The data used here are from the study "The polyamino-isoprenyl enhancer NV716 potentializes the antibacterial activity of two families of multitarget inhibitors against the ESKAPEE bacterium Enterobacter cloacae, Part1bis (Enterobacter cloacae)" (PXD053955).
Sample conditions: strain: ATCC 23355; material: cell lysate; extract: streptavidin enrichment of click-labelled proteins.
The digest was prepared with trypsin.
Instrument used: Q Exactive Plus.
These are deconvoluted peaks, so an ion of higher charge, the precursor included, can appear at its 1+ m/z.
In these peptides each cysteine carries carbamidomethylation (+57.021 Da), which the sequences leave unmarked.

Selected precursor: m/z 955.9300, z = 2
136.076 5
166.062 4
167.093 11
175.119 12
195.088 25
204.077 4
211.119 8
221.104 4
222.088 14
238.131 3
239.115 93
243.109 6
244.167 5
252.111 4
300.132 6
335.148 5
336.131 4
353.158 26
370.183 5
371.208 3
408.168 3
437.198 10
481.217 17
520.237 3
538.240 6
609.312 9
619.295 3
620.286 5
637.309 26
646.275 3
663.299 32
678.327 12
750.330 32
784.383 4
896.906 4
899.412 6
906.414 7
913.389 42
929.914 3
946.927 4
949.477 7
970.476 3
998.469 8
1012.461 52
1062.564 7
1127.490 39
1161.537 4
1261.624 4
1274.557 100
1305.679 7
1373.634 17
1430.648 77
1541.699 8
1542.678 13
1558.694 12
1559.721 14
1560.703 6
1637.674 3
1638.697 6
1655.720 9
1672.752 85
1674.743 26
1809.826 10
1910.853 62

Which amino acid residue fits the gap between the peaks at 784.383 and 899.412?
Peak-to-peak difference 115.029; matches aspartate (D), residue mass 115.027.

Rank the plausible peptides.
THNQGVFDVYSPEMMR (99%)

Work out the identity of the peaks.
{"imm. Y": 136.076, "y1+": 175.119, "a2+": 211.119, "b2-H2O+": 221.104, "b2+": 239.115, "int NQ": 243.109, "int HN": 252.111, "int NQG": 300.132, "b3-H2O+": 335.148, "b3-NH3+": 336.131, "b3+": 353.158, "y3+": 437.198, "b4+": 481.217, "b5+": 538.240, "a6+": 609.312, "b6-H2O+": 619.295, "b6-NH3+": 620.286, "b6+": 637.309, "y5-NH3+": 646.275, "y5+": 663.299, "y6+": 750.330, "b7+": 784.383, "b8+": 899.412, "y7+": 913.389, "prec-H2O++": 946.927, "a9+": 970.476, "b9+": 998.469, "y8+": 1012.461, "y9+": 1127.490, "b10+": 1161.537, "y10+": 1274.557, "y11+": 1373.634, "y12+": 1430.648, "y13+": 1558.694, "y13+ 13C": 1559.721, "y13+ 13C2": 1560.703, "y14-NH3+": 1655.720, "y14+": 1672.752, "y15+": 1809.826, "prec+": 1910.853}

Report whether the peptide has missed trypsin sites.
Missed cleavages: none.

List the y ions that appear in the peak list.
y1, y3, y5, y6, y7, y8, y9, y10, y11, y12, y13, y14 and y15.

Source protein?
Formate acetyltransferase (WP5S18C02_43150, A0A6S5KG24), residues 148 to 163 (not unique: other genes encoding it, 3).

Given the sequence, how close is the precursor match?
+0.2 ppm, based on a calculated m/z of 955.9298.